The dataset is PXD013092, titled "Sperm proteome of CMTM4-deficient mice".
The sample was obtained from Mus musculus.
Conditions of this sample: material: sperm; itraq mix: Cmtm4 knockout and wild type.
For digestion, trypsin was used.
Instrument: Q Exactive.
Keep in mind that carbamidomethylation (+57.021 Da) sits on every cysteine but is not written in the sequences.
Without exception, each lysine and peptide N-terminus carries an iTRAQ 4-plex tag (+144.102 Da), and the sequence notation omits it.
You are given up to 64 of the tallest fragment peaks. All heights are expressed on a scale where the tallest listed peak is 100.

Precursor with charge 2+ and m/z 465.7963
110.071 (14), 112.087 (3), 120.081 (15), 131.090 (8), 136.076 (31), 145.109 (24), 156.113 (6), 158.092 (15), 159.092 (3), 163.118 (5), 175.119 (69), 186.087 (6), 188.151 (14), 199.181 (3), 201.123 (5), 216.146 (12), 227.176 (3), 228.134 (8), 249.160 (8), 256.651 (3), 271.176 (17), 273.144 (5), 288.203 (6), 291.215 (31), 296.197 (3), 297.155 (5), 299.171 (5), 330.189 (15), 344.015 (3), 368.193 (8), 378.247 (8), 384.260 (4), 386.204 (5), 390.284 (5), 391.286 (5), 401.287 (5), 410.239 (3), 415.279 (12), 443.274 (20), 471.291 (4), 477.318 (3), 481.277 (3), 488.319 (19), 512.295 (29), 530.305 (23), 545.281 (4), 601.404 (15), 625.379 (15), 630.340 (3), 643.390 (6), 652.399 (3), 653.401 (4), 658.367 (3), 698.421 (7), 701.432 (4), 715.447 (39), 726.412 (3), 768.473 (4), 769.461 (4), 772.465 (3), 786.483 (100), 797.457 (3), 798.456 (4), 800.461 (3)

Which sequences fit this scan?
ANLSLLR
How sure: 99%

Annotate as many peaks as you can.
175.12 is y1 +R, 288.20 is y2 +L, 401.29 is y3 +L, 488.32 is y4 +S, 601.40 is y5 +L, 715.45 is y6 +N, 216.15 is b1 +A, 330.19 is b2 +N, 443.27 is b3 +L, 530.31 is b4 +S, 643.39 is b5 +L, 158.09 is y1-NH3, 271.18 is y2-NH3, 384.26 is y3-NH3, 471.29 is y4-NH3, 698.42 is y6-NH3, 512.30 is b4-H2O, 625.38 is b5-H2O, 188.15 is a1, 415.28 is a3, 199.18 is internal LL-CO, 201.12 is internal LS, 227.18 is internal LL, 228.13 is internal NL, 112.09 is imm(R-NH3), 145.11 is intact tag

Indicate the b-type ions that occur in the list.
b1, b2, b3, b4 and b5.

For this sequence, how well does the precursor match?
Using the theoretical m/z of 465.7963, one obtains an error of +0.1 ppm.